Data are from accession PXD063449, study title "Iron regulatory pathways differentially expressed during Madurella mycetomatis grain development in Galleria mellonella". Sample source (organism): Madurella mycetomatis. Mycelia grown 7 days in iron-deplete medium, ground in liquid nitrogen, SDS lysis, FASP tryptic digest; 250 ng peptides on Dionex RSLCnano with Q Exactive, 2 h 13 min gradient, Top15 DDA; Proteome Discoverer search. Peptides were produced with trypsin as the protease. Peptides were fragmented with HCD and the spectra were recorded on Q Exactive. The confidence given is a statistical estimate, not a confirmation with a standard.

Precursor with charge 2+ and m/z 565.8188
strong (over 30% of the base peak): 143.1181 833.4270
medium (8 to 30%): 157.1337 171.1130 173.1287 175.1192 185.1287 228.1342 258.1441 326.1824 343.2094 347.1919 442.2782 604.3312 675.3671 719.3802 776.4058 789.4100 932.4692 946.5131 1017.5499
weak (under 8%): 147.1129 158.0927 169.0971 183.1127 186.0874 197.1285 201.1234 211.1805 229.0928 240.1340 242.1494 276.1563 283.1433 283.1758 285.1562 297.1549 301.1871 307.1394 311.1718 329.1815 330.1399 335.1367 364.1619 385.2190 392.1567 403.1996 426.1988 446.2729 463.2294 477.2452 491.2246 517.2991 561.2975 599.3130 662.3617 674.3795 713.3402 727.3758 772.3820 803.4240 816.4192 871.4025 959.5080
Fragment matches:
IG-28 internal 143.12
a_2 157.13
y_1-17 158.09
PA internal 169.10
IG internal 171.11
y_1 175.12
b_2 185.13
VP internal 197.13
IGG internal 228.13
GGGG internal 229.09
AIG internal 242.15
IGGG internal 285.16
y_3-17 326.18
GGGY internal 335.14
y_3 343.21
y_4 442.28
y_6 662.36
y_7 719.38
y_8 776.41
y_9 833.43
y_10 946.51
y_11 1017.55
Ranked matches:
  IAIGGGGYVPAR, 99%
PTMs: none
Chemical formula: C51H83N15O14
Theoretical neutral mass: 1129.6244 Da
Precursor mass error: -1.2 ppm
Intensity explained: 62%
Bond coverage: 9 of 11
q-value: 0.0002
Protein: Xanthine phosphoribosyltransferase 1 (MMYC01_209652, A0A175VQH6)
Protein positions: 33-44
Organism: Madurella mycetomatis
Peptide ends: one end was not made by the enzyme
Residues whose order the peaks leave open: G7-Y8, P10-A11